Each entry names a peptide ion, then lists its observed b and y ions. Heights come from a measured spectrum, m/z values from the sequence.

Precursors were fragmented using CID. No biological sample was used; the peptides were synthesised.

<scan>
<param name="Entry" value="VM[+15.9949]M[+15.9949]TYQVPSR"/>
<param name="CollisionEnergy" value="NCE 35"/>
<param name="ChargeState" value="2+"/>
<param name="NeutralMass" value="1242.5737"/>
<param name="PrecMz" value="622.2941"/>
<mz>175.119 247.111 262.151 359.204 375.201 394.146 458.272 495.194 499.242 572.760 586.331 658.258 749.394 786.316 850.442 885.384 982.437 997.477 1069.469 1144.513</mz>
<intensity>1 10 2 100 1 4 23 5 3 22 21 9 14 13 20 57 4 40 3 1</intensity>
<ion>"y1" "b2" "y2" "y3" "y6++" "b3" "y4" "b4" "y8++" "y9++" "y5" "b5" "y6" "b6" "y7" "b7" "b8" "y8" "b9" "y9"</ion>
</scan>

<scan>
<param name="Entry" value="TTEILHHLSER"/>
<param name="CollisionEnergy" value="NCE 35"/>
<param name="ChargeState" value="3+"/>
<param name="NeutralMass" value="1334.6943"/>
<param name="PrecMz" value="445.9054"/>
<mz>175.119 196.100 203.103 252.642 304.162 321.172 332.145 348.190 389.701 391.194 416.719 446.243 473.261 502.785 504.278 516.777 558.313 567.307 581.299 617.831 641.337 695.372 778.395 832.431 891.480</mz>
<intensity>11 1 13 1 1 8 3 1 13 6 4 1 2 28 9 1 33 100 4 23 7 1 1 1 1</intensity>
<ion>"y1" "y3++" "b2" "y4++" "y2" "y5++" "b3" "b6++" "y6++" "y3" "b7++" "y7++" "b8++" "y8++" "y4" "b9++" "b5" "y9++" "b10++" "y10++" "y5" "b6" "y6" "b7" "y7"</ion>
</scan>

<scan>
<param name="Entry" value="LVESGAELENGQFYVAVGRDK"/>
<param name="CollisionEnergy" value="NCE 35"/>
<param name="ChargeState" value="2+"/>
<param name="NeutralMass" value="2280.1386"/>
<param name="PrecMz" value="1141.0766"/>
<mz>342.202 418.241 429.234 475.262 486.256 557.293 574.331 620.328 645.368 677.349 686.336 741.870 744.436 799.420 898.452 907.500 928.462 1010.510 1042.505 1054.568 1068.024 1099.527 1182.627 1227.585 1239.648 1353.691 1374.654 1482.734 1537.717 1595.818 1636.785 1707.822 1795.897 1806.891</mz>
<intensity>1 1 1 8 1 3 4 2 14 1 7 1 6 10 1 8 8 1 1 6 2 2 3 2 100 1 1 1 1 1 1 1 1 1</intensity>
<ion>"b3" "y3" "b4" "y4" "b5" "b6" "y5" "y11++" "y6" "y12++" "b7" "y13++" "y7" "b8" "y16++" "y8" "b9" "b19++" "b10" "y9" "b20++" "b11" "y10" "b12" "y11" "y12" "b13" "y13" "b14" "y14" "b15" "b16" "y16" "b17"</ion>
</scan>

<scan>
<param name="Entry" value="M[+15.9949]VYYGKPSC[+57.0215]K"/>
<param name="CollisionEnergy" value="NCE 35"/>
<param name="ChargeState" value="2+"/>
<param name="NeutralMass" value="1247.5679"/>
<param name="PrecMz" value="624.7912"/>
<mz>247.111 307.143 310.165 394.175 410.174 420.208 428.207 491.228 501.739 551.738 573.238 619.323 630.259 676.345 758.354 839.408 855.407 942.439 1002.471 1101.540 1102.470</mz>
<intensity>23 3 1 3 58 2 1 77 43 6 13 2 3 62 8 86 1 1 100 3 7</intensity>
<ion>"b2" "y2" "y5++" "y3" "b3" "y7++" "b7++" "y4" "y8++" "b9++" "b4" "y5" "b5" "y6" "b6" "y7" "b7" "b8" "y8" "y9" "b9"</ion>
</scan>

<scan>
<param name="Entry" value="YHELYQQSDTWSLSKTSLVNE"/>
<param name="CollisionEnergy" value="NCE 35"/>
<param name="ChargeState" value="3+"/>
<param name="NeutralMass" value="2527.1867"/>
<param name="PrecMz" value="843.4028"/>
<mz>262.103 301.130 361.172 430.172 439.235 474.256 481.722 495.777 525.238 539.293 543.256 561.288 582.751 632.333 633.275 662.336 706.320 726.315 740.370 769.831 783.886 790.430 826.373 834.378 869.889 877.463 911.945 933.936 962.437 984.460 990.547 993.476 1049.469 1077.579 1084.518 1114.540 1164.496 1183.069 1263.658 1265.543 1364.706 1451.623 1479.733 1538.655 1651.739 1738.771 1866.866</mz>
<intensity>16 3 9 1 1 5 4 2 3 2 2 6 5 3 8 10 22 21 6 15 6 21 36 54 7 22 2 10 5 28 11 3 4 14 100 3 3 3 2 3 1 3 1 1 1 1 1</intensity>
<ion>"y2" "b2" "y3" "b3" "y8++" "y4" "b7++" "y9++" "b8++" "y10++" "b4" "y5" "b9++" "y11++" "b10++" "y6" "b5" "b11++" "y13++" "b12++" "y14++" "y7" "b13++" "b6" "b14++" "y8" "y16++" "b15++" "b7" "b16++" "y9" "y17++" "b8" "y10" "b18++" "y19++" "b9" "y20++" "y11" "b10" "y12" "b11" "y13" "b12" "b13" "b14" "b15"</ion>
</scan>

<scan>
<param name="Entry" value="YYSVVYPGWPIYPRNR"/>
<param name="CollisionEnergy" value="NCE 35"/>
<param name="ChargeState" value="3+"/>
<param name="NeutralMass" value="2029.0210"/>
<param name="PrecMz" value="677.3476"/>
<mz>223.135 271.662 289.162 327.134 353.193 414.166 445.263 458.262 513.234 542.316 551.301 579.812 612.303 628.338 705.379 709.870 759.404 775.366 808.938 818.463 852.454 871.440 872.419 915.516 928.462 929.440 933.986 1101.595 1115.520 1158.617</mz>
<intensity>1 1 1 11 1 3 1 3 3 10 2 3 9 21 1 49 52 3 14 2 100 2 1 1 1 1 2 1 1 1</intensity>
<ion>"y3++" "y4++" "y2" "b2" "y5++" "b3" "y3" "y7++" "b4" "y4" "y8++" "y9++" "b5" "y10++" "y5" "y11++" "y12++" "b6" "y13++" "y6" "y14++" "b14++" "b7" "y7" "b15++" "b8" "y15++" "y8" "b9" "y9"</ion>
</scan>

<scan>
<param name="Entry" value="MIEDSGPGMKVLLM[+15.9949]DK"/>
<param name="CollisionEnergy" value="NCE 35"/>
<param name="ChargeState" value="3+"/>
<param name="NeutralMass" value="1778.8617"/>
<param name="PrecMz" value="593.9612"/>
<mz>205.091 245.132 261.633 262.140 318.175 367.709 374.174 409.175 431.757 489.201 497.277 522.259 573.270 574.314 576.233 602.825 629.812 633.255 635.343 646.341 686.354 703.855 730.308 734.412 759.872 768.376 787.329 817.385 824.918 862.507 918.370 993.547 1046.464 1050.569 1145.533 1147.621 1371.701</mz>
<intensity>1 5 1 1 1 1 1 1 1 1 1 1 1 1 5 2 1 1 1 6 1 13 1 1 9 100 1 1 17 1 1 1 1 1 1 1 1</intensity>
<ion>"y3++" "b2" "y4++" "y2" "y5++" "y6++" "b3" "y3" "y7++" "b4" "y8++" "y4" "b11++" "y10++" "b5" "y11++" "b12++" "b6" "y5" "y12++" "b13++" "y13++" "b7" "y6" "b14++" "y14++" "b8" "b15++" "y15++" "y7" "b9" "y8" "b10" "y9" "b11" "y10" "b13"</ion>
</scan>

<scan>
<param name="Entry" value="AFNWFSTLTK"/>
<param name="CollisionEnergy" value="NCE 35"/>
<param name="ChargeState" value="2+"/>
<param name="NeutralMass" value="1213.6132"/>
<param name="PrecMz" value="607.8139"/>
<mz>219.113 248.160 275.166 333.156 361.245 441.740 462.292 498.761 519.235 549.324 572.295 666.303 696.393 753.336 854.383 882.472 967.467 996.515 1068.515 1143.583</mz>
<intensity>15 10 1 21 18 1 46 43 30 59 16 22 100 22 8 58 11 96 11 1</intensity>
<ion>"b2" "y2" "y5++" "b3" "y3" "y7++" "y4" "y8++" "b4" "y5" "y9++" "b5" "y6" "b6" "b7" "y7" "b8" "y8" "b9" "y9"</ion>
</scan>